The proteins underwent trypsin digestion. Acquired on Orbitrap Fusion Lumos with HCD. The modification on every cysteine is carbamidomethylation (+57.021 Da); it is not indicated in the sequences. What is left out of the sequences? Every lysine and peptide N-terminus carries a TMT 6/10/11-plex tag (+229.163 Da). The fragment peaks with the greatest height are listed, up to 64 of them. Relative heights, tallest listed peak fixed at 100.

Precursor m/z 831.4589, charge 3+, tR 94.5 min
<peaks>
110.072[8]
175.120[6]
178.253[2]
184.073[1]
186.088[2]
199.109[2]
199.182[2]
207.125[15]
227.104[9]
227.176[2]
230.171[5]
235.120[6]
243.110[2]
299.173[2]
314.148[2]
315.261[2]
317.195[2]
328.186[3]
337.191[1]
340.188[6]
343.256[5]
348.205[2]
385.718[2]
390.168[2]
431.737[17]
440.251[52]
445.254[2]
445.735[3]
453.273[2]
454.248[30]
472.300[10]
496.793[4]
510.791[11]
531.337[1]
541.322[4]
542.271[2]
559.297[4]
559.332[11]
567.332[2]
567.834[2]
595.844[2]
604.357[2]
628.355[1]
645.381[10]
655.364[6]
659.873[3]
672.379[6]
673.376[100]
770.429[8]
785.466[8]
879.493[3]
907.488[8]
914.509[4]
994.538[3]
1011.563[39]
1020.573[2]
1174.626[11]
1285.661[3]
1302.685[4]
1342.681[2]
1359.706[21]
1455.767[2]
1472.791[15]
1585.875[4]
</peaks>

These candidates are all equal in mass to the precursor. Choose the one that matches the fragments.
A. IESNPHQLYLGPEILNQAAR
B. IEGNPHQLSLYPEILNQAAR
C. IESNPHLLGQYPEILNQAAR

Answer: C

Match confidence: 0.99
Ion assignments: 175.120 -> y1, 317.195 -> y3, 445.254 -> y4, 559.297 -> y5, 672.379 -> y6, 785.466 -> y7, 914.509 -> y8, 1011.563 -> y9, 1174.626 -> y10, 1302.685 -> y11, 1359.706 -> y12, 1472.791 -> y13, 1585.875 -> y14, 343.256 -> b1, 472.300 -> b2, 559.332 -> b3, 673.376 -> b4, 770.429 -> b5, 907.488 -> b6, 454.248 -> b6++, 1020.573 -> b7, 510.791 -> b7++, 567.332 -> b8++, 595.844 -> b9++, 659.873 -> b10++, 542.271 -> y5-NH3, 994.538 -> y9-NH3, 1285.661 -> y11-NH3, 1342.681 -> y12-NH3, 1455.767 -> y13-NH3, 541.322 -> b3-H2O, 655.364 -> b4-H2O, 445.735 -> b6-NH3++, 315.261 -> a1, 531.337 -> a3, 645.381 -> a4, 879.493 -> a6, 186.088 -> int(GQ), 199.109 -> int(PE-CO), 199.182 -> int(LL-CO), 207.125 -> int(PH-CO), 227.104 -> int(PE), 227.176 -> int(LL), 235.120 -> int(PH), 243.110 -> int(NQ), 299.173 -> int(LGQ), 314.148 -> int(NQA), 340.188 -> int(PEI), 348.205 -> int(PHL), 390.168 -> int(YPE), 453.273 -> int(PEIL), 110.072 -> imm(H), 230.171 -> tag ion, 567.834 -> b8++ isotope